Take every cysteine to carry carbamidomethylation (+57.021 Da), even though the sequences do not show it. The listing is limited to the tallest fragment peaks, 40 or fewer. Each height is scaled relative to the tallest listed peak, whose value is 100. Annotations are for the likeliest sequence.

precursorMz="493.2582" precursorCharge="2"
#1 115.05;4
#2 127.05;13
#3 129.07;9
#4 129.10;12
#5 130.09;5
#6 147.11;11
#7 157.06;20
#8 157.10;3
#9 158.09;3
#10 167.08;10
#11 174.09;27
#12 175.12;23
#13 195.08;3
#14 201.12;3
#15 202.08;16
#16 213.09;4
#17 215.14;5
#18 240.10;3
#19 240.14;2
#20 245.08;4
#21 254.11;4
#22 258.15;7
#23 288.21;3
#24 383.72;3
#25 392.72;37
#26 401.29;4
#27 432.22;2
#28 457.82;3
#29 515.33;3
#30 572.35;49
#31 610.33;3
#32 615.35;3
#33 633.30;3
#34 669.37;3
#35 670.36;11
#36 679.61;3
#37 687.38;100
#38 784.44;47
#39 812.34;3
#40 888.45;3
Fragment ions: 175.12: y1 | 288.21: y2 | 401.29: y3 | 515.33: y4 | 572.35: y5 | 687.38: y6 | 784.44: y7 | 392.72: y7²⁺ | 202.08: b2 | 158.09: y1-NH3 | 670.36: y6-NH3 | 174.09: a2 | 213.09: int(PN[Deamidated]) | 610.33: int(PN[Deamidated]GNLI)
Putative peptide: NSPN[Deamidated]GNLIR
Certainty: 0.99
Calculated monoisotopic mass: 984.4989 Da | Organism: Homo sapiens | Precursor neutral mass: 984.502 Da | Residues whose order the peaks leave open: N1-S2

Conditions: Organism(s): Homo sapiens. Cleaved with trypsin. The experiment used HCD for fragmentation.